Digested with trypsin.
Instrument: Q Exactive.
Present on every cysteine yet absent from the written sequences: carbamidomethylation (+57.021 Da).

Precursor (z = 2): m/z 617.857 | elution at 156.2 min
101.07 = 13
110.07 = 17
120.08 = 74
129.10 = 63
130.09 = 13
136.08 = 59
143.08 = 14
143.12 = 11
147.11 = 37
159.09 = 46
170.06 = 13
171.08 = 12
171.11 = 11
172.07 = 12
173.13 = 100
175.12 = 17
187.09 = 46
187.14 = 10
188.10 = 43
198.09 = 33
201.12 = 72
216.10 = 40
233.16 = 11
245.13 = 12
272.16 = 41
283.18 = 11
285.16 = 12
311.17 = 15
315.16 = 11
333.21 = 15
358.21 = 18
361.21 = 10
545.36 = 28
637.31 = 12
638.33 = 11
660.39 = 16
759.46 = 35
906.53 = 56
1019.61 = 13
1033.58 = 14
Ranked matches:
- NTLFVDVLSVK: confident, 99%
PTMs: none | Molecular formula: C57H95N13O17 | Theoretical neutral mass: 1233.6969 Da | Share of listed intensity explained: 44% | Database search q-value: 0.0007
Matched peaks:
immonium F	120.08
y1-18	129.10
y8	906.53
a2	188.10
b2	216.10
y1	147.11
y7	759.46
b2-18	198.09
y5	545.36
y6	660.39
b3-18	311.17
y3	333.21
y9	1019.61
y1-17	130.09